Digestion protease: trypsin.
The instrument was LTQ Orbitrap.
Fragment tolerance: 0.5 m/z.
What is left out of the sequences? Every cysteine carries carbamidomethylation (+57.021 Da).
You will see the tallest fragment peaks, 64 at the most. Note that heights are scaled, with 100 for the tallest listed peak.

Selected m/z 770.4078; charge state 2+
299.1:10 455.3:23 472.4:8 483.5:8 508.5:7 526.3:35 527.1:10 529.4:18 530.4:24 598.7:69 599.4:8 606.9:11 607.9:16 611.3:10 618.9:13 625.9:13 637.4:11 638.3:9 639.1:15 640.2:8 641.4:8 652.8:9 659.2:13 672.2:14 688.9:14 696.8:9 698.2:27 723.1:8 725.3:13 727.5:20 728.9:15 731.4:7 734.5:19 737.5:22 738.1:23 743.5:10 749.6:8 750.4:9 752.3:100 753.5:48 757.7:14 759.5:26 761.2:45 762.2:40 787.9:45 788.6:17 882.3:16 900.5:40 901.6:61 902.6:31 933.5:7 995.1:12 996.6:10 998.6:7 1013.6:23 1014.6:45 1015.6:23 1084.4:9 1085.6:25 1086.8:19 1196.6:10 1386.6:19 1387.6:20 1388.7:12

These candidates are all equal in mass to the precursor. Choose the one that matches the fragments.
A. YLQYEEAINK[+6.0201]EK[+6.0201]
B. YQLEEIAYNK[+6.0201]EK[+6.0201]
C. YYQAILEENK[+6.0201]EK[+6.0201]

Answer: C
Looking at matched b and y ions, we get 3 for A, 3 for B and 13 for C.

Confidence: very strong, 99%
Fragment annotation: 530.4 (y(4)) | 659.2 (y(5)) | 788.6 (y(6)) | 901.6 (y(7)) | 1014.6 (y(8)) | 1085.6 (y(9)) | 688.9 (y(11)^2+) | 455.3 (b(3)) | 526.3 (b(4)) | 639.1 (b(5)) | 752.3 (b(6)) | 1387.6 (b(11)) | 996.6 (y(8)-H2O) | 1196.6 (y(10)-NH3) | 734.5 (b(6)-H2O) | 299.1 (a(2)) | 611.3 (a(5)) | 761.2 (precursor-H2O^2+) | 527.1 (b(4) 13C) | 640.2 (b(5) 13C) | 753.5 (b(6) 13C) | 902.6 (y(7) 13C) | 1015.6 (y(8) 13C) | 1388.7 (b(11) 13C)